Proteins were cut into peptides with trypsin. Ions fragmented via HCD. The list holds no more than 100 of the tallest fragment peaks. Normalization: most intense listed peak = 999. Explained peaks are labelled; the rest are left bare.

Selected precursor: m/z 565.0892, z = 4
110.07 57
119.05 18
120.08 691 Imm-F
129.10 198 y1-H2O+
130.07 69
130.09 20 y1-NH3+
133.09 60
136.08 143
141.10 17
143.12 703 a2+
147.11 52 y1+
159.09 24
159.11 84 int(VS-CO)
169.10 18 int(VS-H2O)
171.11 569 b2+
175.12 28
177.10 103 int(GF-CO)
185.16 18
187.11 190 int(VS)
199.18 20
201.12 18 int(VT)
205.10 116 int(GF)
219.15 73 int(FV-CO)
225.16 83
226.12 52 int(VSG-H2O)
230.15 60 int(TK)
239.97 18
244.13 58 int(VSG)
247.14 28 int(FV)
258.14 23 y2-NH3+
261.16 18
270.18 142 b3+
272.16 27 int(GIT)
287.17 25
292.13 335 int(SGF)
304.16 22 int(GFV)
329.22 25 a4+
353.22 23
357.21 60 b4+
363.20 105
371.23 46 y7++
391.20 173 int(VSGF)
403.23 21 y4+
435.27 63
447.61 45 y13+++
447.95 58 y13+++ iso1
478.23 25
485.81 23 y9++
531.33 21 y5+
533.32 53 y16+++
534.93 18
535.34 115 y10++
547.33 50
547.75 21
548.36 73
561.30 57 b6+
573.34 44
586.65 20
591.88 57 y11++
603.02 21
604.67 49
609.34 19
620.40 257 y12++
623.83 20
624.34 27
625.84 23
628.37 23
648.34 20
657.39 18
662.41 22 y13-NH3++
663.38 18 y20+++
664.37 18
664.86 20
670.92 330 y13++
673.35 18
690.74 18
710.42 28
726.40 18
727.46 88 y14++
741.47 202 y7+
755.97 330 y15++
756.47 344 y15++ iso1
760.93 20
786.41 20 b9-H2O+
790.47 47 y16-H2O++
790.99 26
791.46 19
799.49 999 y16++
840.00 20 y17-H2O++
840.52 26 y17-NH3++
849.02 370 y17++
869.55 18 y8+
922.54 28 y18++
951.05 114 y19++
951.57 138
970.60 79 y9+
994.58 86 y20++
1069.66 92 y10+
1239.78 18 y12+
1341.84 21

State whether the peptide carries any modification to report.
No.

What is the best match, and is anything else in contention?
* GLVSGFVSGITGIVTKPIKGAQK - almost certain

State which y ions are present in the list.
y1, y4, y5, y7, y8, y9, y10, y11, y12, y13, y14, y15, y16, y17, y18, y19 and y20.

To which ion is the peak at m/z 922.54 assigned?
What appears at m/z 922.54 is y18++, namely the last 18 residues (FVSGITGIVTKPIKGAQK), charge 2+.

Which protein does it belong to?
Intermembrane lipid transfer protein VPS13A (VPS13A, Q96RL7), residues 2966 to 2988.

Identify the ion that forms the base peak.
You are looking at y16++ at m/z 799.49, which corresponds to the last 16 residues (SGITGIVTKPIKGAQK), charge 2+.